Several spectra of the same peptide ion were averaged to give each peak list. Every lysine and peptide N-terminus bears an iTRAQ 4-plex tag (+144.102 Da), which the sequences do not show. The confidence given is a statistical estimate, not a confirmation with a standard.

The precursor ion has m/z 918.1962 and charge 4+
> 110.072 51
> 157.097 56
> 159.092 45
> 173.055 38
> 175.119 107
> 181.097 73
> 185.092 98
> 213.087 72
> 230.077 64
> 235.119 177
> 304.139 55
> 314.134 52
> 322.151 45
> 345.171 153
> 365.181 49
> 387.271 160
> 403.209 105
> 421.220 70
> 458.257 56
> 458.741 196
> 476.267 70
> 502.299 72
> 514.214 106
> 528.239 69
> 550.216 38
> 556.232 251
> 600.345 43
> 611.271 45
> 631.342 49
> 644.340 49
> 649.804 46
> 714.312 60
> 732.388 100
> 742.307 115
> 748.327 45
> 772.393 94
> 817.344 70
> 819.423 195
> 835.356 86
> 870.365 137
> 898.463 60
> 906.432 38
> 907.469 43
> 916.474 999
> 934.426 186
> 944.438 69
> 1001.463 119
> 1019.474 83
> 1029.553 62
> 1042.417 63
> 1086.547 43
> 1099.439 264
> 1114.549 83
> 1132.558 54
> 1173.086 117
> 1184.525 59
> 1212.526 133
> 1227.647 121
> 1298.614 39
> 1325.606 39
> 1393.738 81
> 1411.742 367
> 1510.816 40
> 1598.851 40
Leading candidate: S(+79.97)MLWQGDGLLPDTAEPHSVPSPTLPSTEDVIR
Match probability: 0.99
Mods: phosphorylation on S1
Elemental formula: C155[13C]3H250N40[15N]O55PS
Monoisotopic mass: 3668.7555 Da
Cleavages seen: 18 of 31
What each peak is:
* 110.072 = immonium H
* 157.097 = internal-PS-CO
* 159.092 = immonium W
* 173.055 = internal-GD
* 175.119 = y_1
* 185.092 = internal-PS
* 213.087 = internal-PD
* 230.077 = internal-GDG
* 235.119 = internal-PH
* 304.139 = internal-PHS-H2O
* 314.134 = internal-PDT
* 322.151 = internal-PHS
* 345.171 = b_2-H3PO4
* 387.271 = y_3
* 421.220 = internal-PHSV
* 458.257 = b_3-H3PO4
* 458.741 = y_8(2+)
* 502.299 = y_4
* 514.214 = internal-PDTAE
* 528.239 = a_3
* 556.232 = b_3
* 611.271 = internal-PDTAEP
* 631.342 = y_5
* 644.340 = b_4-H3PO4
* 714.312 = a_4
* 732.388 = y_6
* 742.307 = b_4
* 772.393 = b_5-H3PO4
* 819.423 = y_7
* 870.365 = b_5
* 898.463 = y_8-H2O
* 907.469 = y_17-H2O(2+)
* 916.474 = y_8
* 944.438 = b_7-H3PO4
* 1001.463 = b_8-H3PO4
* 1029.553 = y_9
* 1042.417 = b_7
* 1099.439 = b_8
* 1114.549 = b_9-H3PO4
* 1173.086 = y_22(2+)
* 1184.525 = a_9
* 1212.526 = b_9
* 1227.647 = y_11
* 1325.606 = b_10
* 1393.738 = y_13-H2O
* 1411.742 = y_13
* 1510.816 = y_14

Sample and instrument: The specimen is from Mus musculus. Acquired with HCD fragmentation.